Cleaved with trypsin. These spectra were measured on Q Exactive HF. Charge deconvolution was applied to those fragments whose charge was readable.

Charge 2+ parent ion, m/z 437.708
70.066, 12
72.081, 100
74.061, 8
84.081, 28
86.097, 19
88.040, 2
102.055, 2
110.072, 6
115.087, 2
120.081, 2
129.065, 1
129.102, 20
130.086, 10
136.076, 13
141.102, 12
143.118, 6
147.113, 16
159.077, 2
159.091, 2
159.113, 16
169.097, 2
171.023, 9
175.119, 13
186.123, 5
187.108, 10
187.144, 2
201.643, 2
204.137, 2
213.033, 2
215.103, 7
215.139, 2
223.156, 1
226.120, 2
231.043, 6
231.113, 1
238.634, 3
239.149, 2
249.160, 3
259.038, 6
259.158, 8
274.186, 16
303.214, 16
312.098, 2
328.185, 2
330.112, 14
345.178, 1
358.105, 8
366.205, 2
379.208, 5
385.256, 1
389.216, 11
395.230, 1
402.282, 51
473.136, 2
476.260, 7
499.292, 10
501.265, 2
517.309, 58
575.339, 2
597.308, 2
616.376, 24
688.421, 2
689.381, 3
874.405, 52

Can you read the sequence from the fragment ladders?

The uncharged mass of the precursor at m/z 437.708 (2+) is 873.401 Da.

y-ion ladder, read starting at the C-terminus, from H2O plus a proton (19.018):
y1 147.113: +128.095 = K
y2 303.214: +156.101 = R
y3 402.282: +99.068 = V
y4 517.309: +115.027 = D
y5 616.376: +99.067 = V
The last y ion falls 258.03 short of MH+, which corresponds to residues left unassigned

b ions read from the N-terminal end; the starting point is a proton (1.007):
b(n) 259.038: +258.031 = residues left unassigned
b(n) 358.105: +99.067 = V
b(n) 473.136: +115.031 = D
Delta (MH+ - H2O - last b): 383.26 = residues left unassigned

Putting the steps together: [gap 258.031]VDVRK. This is not a full sequence.

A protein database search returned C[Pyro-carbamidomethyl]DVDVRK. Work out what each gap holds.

Gap 258.031 -> C[Pyro-carbamidomethyl]D (258.031)
The whole peptide comes to 873.401 Da, against 873.401 measured.

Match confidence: 90%
Ion assignments: 72.08 [imm. V], 84.08 [imm. K-NH3], 88.04 [imm. D], 129.10 [y1-H2O], 130.09 [y1-NH3], 147.11 [y1], 187.11 [internal-DV-CO], 215.10 [internal-DV], 231.04 [a2], 259.04 [b2], 259.16 [y4²⁺], 303.21 [y2], 330.11 [a3], 358.11 [b3], 366.21 [y6²⁺], 385.26 [y3-NH3], 402.28 [y3], 473.14 [b4], 517.31 [y4], 616.38 [y5], 874.41 [p]